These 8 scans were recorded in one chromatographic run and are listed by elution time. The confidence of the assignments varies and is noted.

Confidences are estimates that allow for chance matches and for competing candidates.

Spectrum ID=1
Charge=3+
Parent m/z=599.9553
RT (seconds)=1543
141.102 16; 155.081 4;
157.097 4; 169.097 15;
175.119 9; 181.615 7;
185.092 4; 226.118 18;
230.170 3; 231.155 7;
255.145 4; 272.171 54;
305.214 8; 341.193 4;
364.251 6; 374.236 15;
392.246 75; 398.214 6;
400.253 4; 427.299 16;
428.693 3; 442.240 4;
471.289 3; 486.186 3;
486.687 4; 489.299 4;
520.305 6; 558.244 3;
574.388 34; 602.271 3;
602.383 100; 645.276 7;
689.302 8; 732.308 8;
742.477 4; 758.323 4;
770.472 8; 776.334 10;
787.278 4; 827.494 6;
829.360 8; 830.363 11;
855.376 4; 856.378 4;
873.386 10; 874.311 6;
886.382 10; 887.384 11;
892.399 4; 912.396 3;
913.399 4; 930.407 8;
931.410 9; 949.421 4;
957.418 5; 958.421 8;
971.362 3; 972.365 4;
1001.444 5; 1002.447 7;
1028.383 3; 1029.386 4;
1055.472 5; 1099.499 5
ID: (+304.21)-SPLPAGPSSC(+57.02)TS(+79.97)PR
Certainty: near certain
Molecular formula: C66[13C]7H122N19[15N]2O27PS
Calculated monoisotopic mass: 1796.8453 Da
Share of listed intensity explained: 71%
Bonds covered: 9 of 13
Order not shown by the fragments: P4-A5, S9-S12
Annotated peaks:
| m/z | ion |
|---|---|
| 175.119 | y1 |
| 272.171 | y2 |
| 787.278 | y6 |
| 874.311 | y7 |
| 971.362 | y8 |
| 486.186 | y8²⁺ |
| 1028.383 | y9 |
| 392.246 | b1 |
| 489.299 | b2 |
| 602.383 | b3 |
| 770.472 | b5 |
| 827.494 | b6 |
| 255.145 | y2-NH3 |
| 341.193 | y3-H3PO4 |
| 442.240 | y4-H3PO4 |
| 602.271 | y5-H3PO4 |
| 689.302 | y6-H3PO4 |
| 776.334 | y7-H3PO4 |
| 873.386 | y8-H3PO4 |
| 930.407 | y9-H3PO4 |
| 1001.444 | y10-H3PO4 |
| 471.289 | b2-H2O |
| 364.251 | a1 |
| 574.388 | a3 |
| 742.477 | a5 |
| 141.102 | internal-PA-CO |
| 155.081 | internal-GP |
| 157.097 | internal-PS-CO |
| 169.097 | internal-PA |
| 185.092 | internal-PS |
| 226.118 | internal-PAG |
| 305.214 | tag ion |
| 486.687 | y8²⁺ isotope |
| 931.410 | y9-H3PO4 isotope |
| 1029.386 | y9 isotope |

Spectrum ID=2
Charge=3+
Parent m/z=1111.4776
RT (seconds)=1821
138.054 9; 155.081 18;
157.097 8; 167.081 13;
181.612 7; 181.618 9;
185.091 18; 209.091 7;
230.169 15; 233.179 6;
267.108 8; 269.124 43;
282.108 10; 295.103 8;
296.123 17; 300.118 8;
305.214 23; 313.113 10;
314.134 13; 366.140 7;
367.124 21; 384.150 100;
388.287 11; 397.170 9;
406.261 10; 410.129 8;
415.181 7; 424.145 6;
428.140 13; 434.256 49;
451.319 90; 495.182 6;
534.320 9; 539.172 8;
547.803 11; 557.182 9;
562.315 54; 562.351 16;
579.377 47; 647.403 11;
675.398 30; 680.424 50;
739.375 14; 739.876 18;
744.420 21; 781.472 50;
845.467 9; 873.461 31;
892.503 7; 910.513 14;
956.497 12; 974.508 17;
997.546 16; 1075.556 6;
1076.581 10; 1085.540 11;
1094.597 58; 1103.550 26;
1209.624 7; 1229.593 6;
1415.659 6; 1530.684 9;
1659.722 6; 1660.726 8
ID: (+304.21)-EQLS(+79.97)ETEGS(+79.97)GEDEPGNDPSETTQK(+304.21)
Certainty: likely
Runners-up: (+304.21)-EQLSET(+79.97)EGS(+79.97)GEDEPGNDPSETTQK(+304.21) - long shot
Annotated peaks for the first candidate:
| m/z | ion |
|---|---|
| 451.319 | y1 |
| 579.377 | y2 |
| 680.424 | y3 |
| 781.472 | y4 |
| 910.513 | y5 |
| 997.546 | y6 |
| 1094.597 | y7 |
| 547.803 | y7²⁺ |
| 1209.624 | y8 |
| 739.375 | y11²⁺ |
| 434.256 | b1 |
| 562.315 | b2 |
| 675.398 | b3 |
| 562.351 | y2-NH3 |
| 892.503 | y5-H2O |
| 1076.581 | y7-H2O |
| 744.420 | b4-H3PO4 |
| 873.461 | b5-H3PO4 |
| 974.508 | b6-H3PO4 |
| 1103.550 | b7-H3PO4 |
| 406.261 | a1 |
| 534.320 | a2 |
| 647.403 | a3 |
| 155.081 | internal-PG |
| 157.097 | internal-PS-CO |
| 167.081 | internal-PS-H2O |
| 185.091 | internal-PS |
| 269.124 | internal-PGN |
| 282.108 | internal-DPS-H2O |
| 296.123 | internal-PSE-H2O |
| 300.118 | internal-DPS |
| 314.134 | internal-PSE |
| 384.150 | internal-PGND |
| 410.129 | internal-LS(+79.97)E |
| 415.181 | internal-PSET |
| 305.214 | tag ion |
| 739.876 | y11²⁺ isotope |

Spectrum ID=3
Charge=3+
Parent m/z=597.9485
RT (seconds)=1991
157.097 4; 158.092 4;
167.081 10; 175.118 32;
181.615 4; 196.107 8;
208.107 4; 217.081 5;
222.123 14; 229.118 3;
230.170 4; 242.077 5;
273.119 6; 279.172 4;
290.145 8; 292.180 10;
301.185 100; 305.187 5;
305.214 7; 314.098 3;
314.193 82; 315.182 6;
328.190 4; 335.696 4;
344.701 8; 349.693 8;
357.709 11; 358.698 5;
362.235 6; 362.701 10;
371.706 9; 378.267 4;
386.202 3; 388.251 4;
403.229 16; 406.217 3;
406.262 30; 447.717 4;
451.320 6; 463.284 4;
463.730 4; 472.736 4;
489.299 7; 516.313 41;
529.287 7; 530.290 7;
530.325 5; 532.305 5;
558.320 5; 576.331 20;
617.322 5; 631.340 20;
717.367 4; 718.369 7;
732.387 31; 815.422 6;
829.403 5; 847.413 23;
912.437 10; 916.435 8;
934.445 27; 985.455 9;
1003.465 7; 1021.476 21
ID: (+304.21)-TTS(+79.97)PSSDTDLLDR
Certainty: likely
Runners-up: (+304.21)-TT(+79.97)SPSSDTDLLDR - long shot
Annotated peaks for the first candidate:
| m/z | ion |
|---|---|
| 175.118 | y1 |
| 290.145 | y2 |
| 403.229 | y3 |
| 516.313 | y4 |
| 631.340 | y5 |
| 732.387 | y6 |
| 847.413 | y7 |
| 934.445 | y8 |
| 1021.476 | y9 |
| 406.262 | b1 |
| 158.092 | y1-NH3 |
| 273.119 | y2-NH3 |
| 386.202 | y3-NH3 |
| 829.403 | y7-H2O |
| 916.435 | y8-H2O |
| 1003.465 | y9-H2O |
| 489.299 | b2-H2O |
| 576.331 | b3-H3PO4 |
| 378.267 | a1 |
| 217.081 | internal-DT |
| 229.118 | internal-DL |
| 305.214 | tag ion |

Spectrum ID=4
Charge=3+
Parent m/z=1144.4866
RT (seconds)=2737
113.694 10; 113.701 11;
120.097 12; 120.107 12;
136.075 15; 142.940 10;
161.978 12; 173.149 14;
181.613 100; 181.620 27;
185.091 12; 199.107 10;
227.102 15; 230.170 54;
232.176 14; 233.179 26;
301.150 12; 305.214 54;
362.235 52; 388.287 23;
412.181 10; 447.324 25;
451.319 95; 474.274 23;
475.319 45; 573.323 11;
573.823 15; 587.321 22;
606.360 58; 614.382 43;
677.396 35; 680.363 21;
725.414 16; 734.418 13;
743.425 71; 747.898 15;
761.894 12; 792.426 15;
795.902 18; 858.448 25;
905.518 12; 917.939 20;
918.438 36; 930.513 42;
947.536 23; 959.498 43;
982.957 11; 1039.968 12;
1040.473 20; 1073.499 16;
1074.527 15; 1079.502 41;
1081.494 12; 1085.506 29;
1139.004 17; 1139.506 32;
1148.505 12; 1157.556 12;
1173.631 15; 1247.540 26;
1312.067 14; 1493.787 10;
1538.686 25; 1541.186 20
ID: (+304.21)-GLMAGGRPEGQYS(+79.97)EDEDT(+79.97)DTDEYK(+304.21)
Certainty: near certain
Molecular formula: C125[13C]14H215N31[15N]4O59P2S
Calculated monoisotopic mass: 3430.4446 Da
Share of listed intensity explained: 55%
Bonds covered: 13 of 23
Order not shown by the fragments: G6-R7, P8-E9, G10-T18
Annotated peaks:
| m/z | ion |
|---|---|
| 451.319 | y1 |
| 614.382 | y2 |
| 743.425 | y3 |
| 858.448 | y4 |
| 959.498 | y5 |
| 1074.527 | y6 |
| 362.235 | b1 |
| 475.319 | b2 |
| 606.360 | b3 |
| 677.396 | b4 |
| 734.418 | b5 |
| 947.536 | b7 |
| 474.274 | b7²⁺ |
| 1173.631 | b9 |
| 587.321 | b9²⁺ |
| 725.414 | y3-H2O |
| 1157.556 | y7-H3PO4 |
| 930.513 | b7-NH3 |
| 795.902 | b13-H3PO4²⁺ |
| 917.939 | b15-H3PO4²⁺ |
| 1039.968 | b17-H3PO4²⁺ |
| 447.324 | a2 |
| 199.107 | internal-PE-CO |
| 227.102 | internal-PE |
| 412.181 | internal-PEGQ |
| 136.075 | immonium Y |
| 305.214 | tag ion |
| 918.438 | b15-H3PO4²⁺ isotope |
| 1040.473 | b17-H3PO4²⁺ isotope |

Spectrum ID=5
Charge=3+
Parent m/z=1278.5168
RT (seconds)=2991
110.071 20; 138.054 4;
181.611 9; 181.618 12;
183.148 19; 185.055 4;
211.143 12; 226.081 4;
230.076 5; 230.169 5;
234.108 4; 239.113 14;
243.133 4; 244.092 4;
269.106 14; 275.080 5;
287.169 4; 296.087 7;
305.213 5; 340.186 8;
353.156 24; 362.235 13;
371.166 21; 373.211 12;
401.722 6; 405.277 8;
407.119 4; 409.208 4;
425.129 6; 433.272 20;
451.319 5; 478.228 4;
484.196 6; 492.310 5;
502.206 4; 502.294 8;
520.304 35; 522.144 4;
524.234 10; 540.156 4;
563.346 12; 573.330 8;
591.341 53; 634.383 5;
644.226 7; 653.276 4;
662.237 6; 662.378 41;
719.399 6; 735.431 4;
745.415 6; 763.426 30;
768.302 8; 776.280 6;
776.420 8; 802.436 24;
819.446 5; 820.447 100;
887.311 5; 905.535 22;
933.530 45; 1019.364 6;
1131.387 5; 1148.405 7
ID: (+304.21)-GASAATGIPLES(+79.97)DEDSNDNDNDIENENC(+57.02)MHTN
Certainty: likely
Runners-up: (+304.21)-GASAATGIPLESDEDS(+79.97)NDNDNDIENENC(+57.02)MHTN - long shot
Annotated peaks for the first candidate:
| m/z | ion |
|---|---|
| 234.108 | y2 |
| 371.166 | y3 |
| 502.206 | y4 |
| 662.237 | y5 |
| 776.280 | y6 |
| 1019.364 | y8 |
| 1148.405 | y9 |
| 362.235 | b1 |
| 433.272 | b2 |
| 520.304 | b3 |
| 591.341 | b4 |
| 662.378 | b5 |
| 763.426 | b6 |
| 820.447 | b7 |
| 933.530 | b8 |
| 353.156 | y3-H2O |
| 484.196 | y4-H2O |
| 644.226 | y5-H2O |
| 887.311 | y7-H2O |
| 1131.387 | y9-NH3 |
| 502.294 | b3-H2O |
| 573.330 | b4-H2O |
| 745.415 | b6-H2O |
| 802.436 | b7-H2O |
| 405.277 | a2 |
| 492.310 | a3 |
| 563.346 | a4 |
| 634.383 | a5 |
| 735.431 | a6 |
| 905.535 | a8 |
| 183.148 | internal-IP-CO |
| 211.143 | internal-IP |
| 226.081 | internal-EN-H2O |
| 230.076 | internal-ND |
| 239.113 | internal-HT |
| 243.133 | internal-LE |
| 244.092 | internal-EN |
| 269.106 | internal-MH |
| 275.080 | internal-NC(+57.02) |
| 340.186 | internal-PLE |
| 110.071 | immonium H |
| 305.213 | tag ion |

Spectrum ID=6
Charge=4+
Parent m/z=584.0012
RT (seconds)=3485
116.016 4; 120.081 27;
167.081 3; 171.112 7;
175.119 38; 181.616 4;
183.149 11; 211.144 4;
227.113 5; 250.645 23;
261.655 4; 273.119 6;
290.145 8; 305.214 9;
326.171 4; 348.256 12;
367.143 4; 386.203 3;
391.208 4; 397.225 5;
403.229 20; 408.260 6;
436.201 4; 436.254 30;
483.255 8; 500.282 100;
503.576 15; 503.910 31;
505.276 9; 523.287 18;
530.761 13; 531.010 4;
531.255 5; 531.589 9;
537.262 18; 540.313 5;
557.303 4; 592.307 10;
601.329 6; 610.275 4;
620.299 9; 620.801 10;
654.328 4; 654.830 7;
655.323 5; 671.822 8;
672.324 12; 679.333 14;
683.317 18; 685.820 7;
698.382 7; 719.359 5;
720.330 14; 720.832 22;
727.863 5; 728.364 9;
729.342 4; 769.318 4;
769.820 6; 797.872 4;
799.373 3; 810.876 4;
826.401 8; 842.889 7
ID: (+304.21)-MSC(+57.02)FSRPS(+79.97)MS(+79.97)PTPLDR
Certainty: very likely
Runners-up: (+304.21)-MSC(+57.02)FS(+79.97)RPSMS(+79.97)PTPLDR - long shot
Molecular formula: C85[13C]7H152N24[15N]2O34P2S3
Calculated monoisotopic mass: 2331.9777 Da
Share of listed intensity explained: 60%
Bonds covered: 10 of 15
Order not shown by the fragments: F4-R6, P7-S10
Annotated peaks for the first candidate:
| m/z | ion |
|---|---|
| 175.119 | y1 |
| 290.145 | y2 |
| 403.229 | y3 |
| 500.282 | y4 |
| 250.645 | y4²⁺ |
| 601.329 | y5 |
| 698.382 | y6 |
| 436.254 | b1 |
| 523.287 | b2 |
| 683.317 | b3 |
| 537.262 | b6²⁺ |
| 273.119 | y2-NH3 |
| 386.203 | y3-NH3 |
| 483.255 | y4-NH3 |
| 505.276 | b2-H2O |
| 620.299 | b8-H3PO4²⁺ |
| 685.820 | b9-H3PO4²⁺ |
| 769.318 | b10-H3PO4²⁺ |
| 408.260 | a1 |
| 655.323 | a3 |
| 183.149 | internal-PL-CO |
| 211.144 | internal-PL |
| 326.171 | internal-PLD |
| 391.208 | internal-FSR |
| 120.081 | immonium F |
| 305.214 | tag ion |
| 620.801 | b8-H3PO4²⁺ isotope |
| 769.820 | b10-H3PO4²⁺ isotope |

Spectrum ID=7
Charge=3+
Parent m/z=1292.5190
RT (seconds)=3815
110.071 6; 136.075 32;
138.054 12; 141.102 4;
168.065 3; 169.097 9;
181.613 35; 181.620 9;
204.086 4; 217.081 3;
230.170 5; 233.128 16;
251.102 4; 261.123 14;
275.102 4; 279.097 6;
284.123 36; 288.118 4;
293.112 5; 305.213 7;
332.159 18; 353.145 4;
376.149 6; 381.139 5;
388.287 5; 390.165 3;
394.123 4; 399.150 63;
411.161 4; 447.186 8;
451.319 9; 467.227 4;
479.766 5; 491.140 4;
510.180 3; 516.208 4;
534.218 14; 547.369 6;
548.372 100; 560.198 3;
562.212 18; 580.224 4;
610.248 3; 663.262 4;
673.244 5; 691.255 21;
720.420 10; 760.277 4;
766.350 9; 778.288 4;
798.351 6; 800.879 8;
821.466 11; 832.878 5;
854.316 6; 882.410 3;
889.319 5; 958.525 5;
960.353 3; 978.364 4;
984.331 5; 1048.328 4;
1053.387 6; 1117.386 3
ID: (+42.01)-SYPADDYESEAAYDPYAYPS(+79.97)DYDM(+15.99)HTGDPK(+304.21)
Certainty: very likely
Molecular formula: C162[13C]7H229N34[15N]2O65PS
Calculated monoisotopic mass: 3874.5354 Da
Share of listed intensity explained: 62%
Bonds covered: 9 of 29
Order not shown by the fragments: S1-Y2, A4-D6, E8-M24, G27-D28
Annotated peaks:
| m/z | ion |
|---|---|
| 451.319 | y1 |
| 548.372 | y2 |
| 720.420 | y4 |
| 821.466 | y5 |
| 958.525 | y6 |
| 479.766 | y6²⁺ |
| 293.112 | b2 |
| 390.165 | b3 |
| 691.255 | b6 |
| 854.316 | b7 |
| 832.878 | y12-H3PO4²⁺ |
| 275.102 | b2-H2O |
| 673.244 | b6-H2O |
| 663.262 | a6 |
| 284.123 | internal-PAD |
| 288.118 | internal-SEA |
| 332.159 | internal-YPA |
| 376.149 | internal-YDP |
| 394.123 | internal-DDY |
| 399.150 | internal-PADD |
| 411.161 | internal-HTGD |
| 447.186 | internal-YPAD |
| 562.212 | internal-PADDY |
| 110.071 | immonium H |
| 136.075 | immonium Y |
| 305.213 | tag ion |

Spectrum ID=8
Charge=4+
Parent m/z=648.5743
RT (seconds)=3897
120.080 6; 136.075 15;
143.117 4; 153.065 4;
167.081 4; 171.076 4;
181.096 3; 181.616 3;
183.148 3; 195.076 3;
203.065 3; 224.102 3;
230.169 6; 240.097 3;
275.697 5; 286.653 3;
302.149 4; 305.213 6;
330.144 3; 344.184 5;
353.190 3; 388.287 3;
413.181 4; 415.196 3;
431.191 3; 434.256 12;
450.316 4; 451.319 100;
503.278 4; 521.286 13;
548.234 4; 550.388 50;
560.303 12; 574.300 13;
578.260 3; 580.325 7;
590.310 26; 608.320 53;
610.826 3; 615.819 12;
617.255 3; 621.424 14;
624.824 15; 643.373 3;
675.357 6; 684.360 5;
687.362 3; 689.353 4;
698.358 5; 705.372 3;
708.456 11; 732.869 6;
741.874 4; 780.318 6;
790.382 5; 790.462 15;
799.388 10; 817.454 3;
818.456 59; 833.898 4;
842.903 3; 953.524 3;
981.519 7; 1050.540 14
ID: (+304.21)-ESSPLYS(+79.97)PTFSDSTSAVK(+304.21)
Certainty: very likely
Molecular formula: C99[13C]14H178N21[15N]4O41P
Calculated monoisotopic mass: 2590.2701 Da
Share of listed intensity explained: 69%
Bonds covered: 10 of 17
Order not shown by the fragments: S7-T14
Annotated peaks:
| m/z | ion |
|---|---|
| 451.319 | y1 |
| 550.388 | y2 |
| 275.697 | y2²⁺ |
| 621.424 | y3 |
| 708.456 | y4 |
| 434.256 | b1 |
| 521.286 | b2 |
| 608.320 | b3 |
| 705.372 | b4 |
| 818.456 | b5 |
| 981.519 | b6 |
| 503.278 | b2-H2O |
| 590.310 | b3-H2O |
| 687.362 | b4-H2O |
| 1050.540 | b7-H3PO4 |
| 580.325 | a3 |
| 790.462 | a5 |
| 953.524 | a6 |
| 203.065 | internal-SD |
| 548.234 | internal-PTFSD |
| 120.080 | immonium F |
| 136.075 | immonium Y |
| 305.213 | tag ion |

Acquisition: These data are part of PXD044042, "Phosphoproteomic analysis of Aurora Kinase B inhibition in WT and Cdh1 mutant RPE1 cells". The sample is from Homo sapiens. Sample details: strain: RPE1; material: cells; tmt mix: wild type and Cdh1 mutant, barasertib and untreated. Proteins were proteolysed with trypsin. The spectra come from Orbitrap Eclipse, and fragmentation was by HCD.